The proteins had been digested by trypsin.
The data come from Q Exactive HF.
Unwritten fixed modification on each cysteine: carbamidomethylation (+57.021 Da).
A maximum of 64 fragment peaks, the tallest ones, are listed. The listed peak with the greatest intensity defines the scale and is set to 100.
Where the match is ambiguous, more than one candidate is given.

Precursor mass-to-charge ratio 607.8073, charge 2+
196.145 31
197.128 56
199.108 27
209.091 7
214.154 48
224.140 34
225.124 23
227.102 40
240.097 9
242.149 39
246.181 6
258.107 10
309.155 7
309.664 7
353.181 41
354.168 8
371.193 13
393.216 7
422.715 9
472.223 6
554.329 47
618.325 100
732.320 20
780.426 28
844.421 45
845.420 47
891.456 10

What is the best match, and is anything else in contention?
QLEPEPGAM(+15.99)VK [98%]

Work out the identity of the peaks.
618.325 → y6
214.154 → a2
554.329 → y6-CH4SO
845.420 → y8 iso1
844.421 → y8
353.181 → b3-H2O
227.102 → int EP
242.149 → b2
224.140 → b2-H2O
780.426 → y8-CH4SO
199.108 → int EP-CO
225.124 → b2-NH3
371.193 → b3
422.715 → y8++
354.168 → b3-NH3
209.091 → int EP-H2O
393.216 → y3
309.664 → y6++
472.223 → int PGAM(+15.99)V
246.181 → y2

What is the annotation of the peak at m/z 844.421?
It is y8 at m/z 844.421: the last 8 residues (PEPGAMVK), charge 1+.

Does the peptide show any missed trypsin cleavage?
None.

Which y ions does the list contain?
y2, y3, y6 and y8.